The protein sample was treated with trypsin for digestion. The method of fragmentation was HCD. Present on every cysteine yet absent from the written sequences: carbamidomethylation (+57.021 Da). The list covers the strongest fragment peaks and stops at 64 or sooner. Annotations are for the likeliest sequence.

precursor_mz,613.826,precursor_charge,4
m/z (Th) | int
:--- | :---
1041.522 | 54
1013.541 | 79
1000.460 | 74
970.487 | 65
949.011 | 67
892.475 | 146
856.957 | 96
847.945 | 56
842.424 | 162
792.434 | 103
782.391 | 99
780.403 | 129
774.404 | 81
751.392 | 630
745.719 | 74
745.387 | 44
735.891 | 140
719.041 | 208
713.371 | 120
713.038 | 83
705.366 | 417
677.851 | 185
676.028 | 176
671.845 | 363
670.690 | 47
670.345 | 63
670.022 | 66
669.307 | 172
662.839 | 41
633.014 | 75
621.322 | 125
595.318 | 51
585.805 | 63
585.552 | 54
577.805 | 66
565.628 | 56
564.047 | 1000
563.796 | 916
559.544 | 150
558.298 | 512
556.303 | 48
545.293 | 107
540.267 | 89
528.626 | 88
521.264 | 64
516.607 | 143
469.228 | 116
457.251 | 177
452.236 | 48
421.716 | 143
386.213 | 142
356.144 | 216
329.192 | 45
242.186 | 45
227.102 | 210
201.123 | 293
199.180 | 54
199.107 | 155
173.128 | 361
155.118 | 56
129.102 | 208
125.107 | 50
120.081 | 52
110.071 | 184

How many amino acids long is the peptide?
The peptide is 23 residues long.

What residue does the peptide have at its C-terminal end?
Arginine (R).

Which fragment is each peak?
110.071 Imm-H
120.081 Imm-F
173.128 a2
199.107 internal PE-CO
201.123 b2
227.102 internal PE
242.186 internal LK
329.192 y3
356.144 internal PEE
386.213 y4
421.716 y8(2+)
457.251 y5
469.228 internal PEEL
521.264 y10(2+)
528.626 y15(3+)
540.267 internal PEELA
558.298 y6
563.796 y21(4+)
564.047 y21(4+) iso1
577.805 y11(2+)
585.552 y22(4+)
585.805 y22(4+) iso1
595.318 y17(3+)
621.322 y12(2+)
633.014 y18(3+)
662.839 y13-H2O(2+)
669.307 internal PEELAE
671.845 y13(2+)
676.028 y19(3+)
705.366 y7
719.041 y20(3+)
735.891 y14(2+)
751.392 y21(3+)
780.403 y22(3+)
792.434 y15(2+)
842.424 y8
847.945 y16-H2O(2+)
856.957 y16(2+)
892.475 y17(2+)
949.011 y18(2+)
970.487 y9
1013.541 y19(2+)
1041.522 y10

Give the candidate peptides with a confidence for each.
{"LSPEELAELKTSLAQHFTAGPGR": 0.99}